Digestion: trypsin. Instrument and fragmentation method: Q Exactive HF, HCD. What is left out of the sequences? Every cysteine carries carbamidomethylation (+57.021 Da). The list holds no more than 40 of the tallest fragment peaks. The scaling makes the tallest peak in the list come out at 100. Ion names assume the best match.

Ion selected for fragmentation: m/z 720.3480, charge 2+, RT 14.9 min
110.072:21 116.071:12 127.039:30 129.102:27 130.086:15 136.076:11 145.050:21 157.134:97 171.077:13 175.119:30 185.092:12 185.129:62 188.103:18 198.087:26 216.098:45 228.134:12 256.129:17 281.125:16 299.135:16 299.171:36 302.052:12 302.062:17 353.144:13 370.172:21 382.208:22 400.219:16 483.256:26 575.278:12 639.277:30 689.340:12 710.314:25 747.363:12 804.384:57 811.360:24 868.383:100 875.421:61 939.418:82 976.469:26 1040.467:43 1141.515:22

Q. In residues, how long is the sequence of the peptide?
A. 14 residues in total.

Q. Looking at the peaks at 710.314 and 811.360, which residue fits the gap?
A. It works out to 101.046, which fits threonine (T) (residue mass 101.048).

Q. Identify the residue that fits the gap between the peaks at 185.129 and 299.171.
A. Between the peaks lies a gap of 114.042, matching asparagine (N), for which the residue mass is 114.043.

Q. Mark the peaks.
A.
868.383	y_8
157.134	a_2
939.418	y_9
185.129	b_2
875.421	y_9-CH4SO
804.384	y_8-CH4SO
216.098	internal NT
1040.467	y_10
299.171	b_3
639.277	y_5
175.119	y_1
976.469	y_10-CH4SO
198.087	internal NT-H2O
483.256	b_5-H2O
710.314	y_6
811.360	y_7
382.208	b_4-H2O
1141.515	y_11
188.103	internal NT-CO
400.219	b_4
228.134	internal IN
575.278	y_5-CH4SO
747.363	y_7-CH4SO

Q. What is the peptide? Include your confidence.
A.
1) AINTTAGTASEM(+15.99)TR | confident, 99%

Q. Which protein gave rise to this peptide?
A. Alcohol dehydrogenase 4 (ADH4, P10127, Saccharomyces cerevisiae), residues 136 to 149.

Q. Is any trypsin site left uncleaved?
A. Zero.

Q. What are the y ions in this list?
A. y1, y5, y6, y7, y8, y9, y10 and y11.